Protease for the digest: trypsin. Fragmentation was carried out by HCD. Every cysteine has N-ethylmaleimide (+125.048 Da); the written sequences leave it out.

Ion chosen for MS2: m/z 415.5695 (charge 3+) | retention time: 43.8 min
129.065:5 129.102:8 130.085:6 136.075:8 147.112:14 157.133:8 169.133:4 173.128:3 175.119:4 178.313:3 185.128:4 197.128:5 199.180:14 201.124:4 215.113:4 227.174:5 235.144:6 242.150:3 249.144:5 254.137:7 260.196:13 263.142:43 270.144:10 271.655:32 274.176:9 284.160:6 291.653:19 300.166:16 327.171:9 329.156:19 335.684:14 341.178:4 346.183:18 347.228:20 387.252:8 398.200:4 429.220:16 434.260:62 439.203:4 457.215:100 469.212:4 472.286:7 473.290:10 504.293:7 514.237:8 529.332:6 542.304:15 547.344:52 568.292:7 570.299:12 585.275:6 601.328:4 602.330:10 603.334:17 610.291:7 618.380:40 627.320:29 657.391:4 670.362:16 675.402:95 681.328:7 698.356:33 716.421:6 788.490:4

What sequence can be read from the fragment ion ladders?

The precursor at m/z 415.5695 with charge 3+ has a neutral mass of 1243.687 Da.

y series, C-terminal end first, starting from the mass of water plus a proton (19.018):
y1 147.112: +128.094 = K
y2 260.196: +113.084 = L/I
y3 347.228: +87.032 = S
y4 434.260: +87.032 = S
y5 547.344: +113.084 = L/I
y6 618.380: +71.036 = A
y7 675.402: +57.022 = G
y8 788.490: +113.088 = L/I
From the last y ion up to MH+: 456.20 = a gap, not read here

b series, reading in from the N-terminus, initial value a proton (1.007):
b? 329.156: +328.149 = a gap, not read here
b? 457.215: +128.059 = Q
b? 570.299: +113.084 = L/I
b? 627.320: +57.021 = G
b? 698.356: +71.036 = A

Sequence with mass gaps: [gap 328.149]QLGALSSLK. I and L are not distinguished.

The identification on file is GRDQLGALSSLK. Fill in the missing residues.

328.149 Da is GRD, whose residues add up to 328.150.
The whole peptide comes to 1243.688 Da, against 1243.687 measured.

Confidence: confident
What each peak is: 129.065 internal GA; 129.102 y1-H2O; 130.085 y1-NH3; 147.112 y1; 157.133 internal AL-CO; 173.128 internal LS-CO; 185.128 internal AL; 201.124 internal LS; 242.150 internal QL; 260.196 y2; 274.176 y5^2+; 329.156 b3; 347.228 y3; 429.220 a4; 434.260 y4; 439.203 b4-H2O; 457.215 b4; 529.332 y5-H2O; 542.304 a5; 547.344 y5; 570.299 b5; 610.291 b6-NH3; 618.380 y6; 627.320 b6; 657.391 y7-H2O; 670.362 a7; 675.402 y7; 681.328 b7-NH3; 698.356 b7; 788.490 y8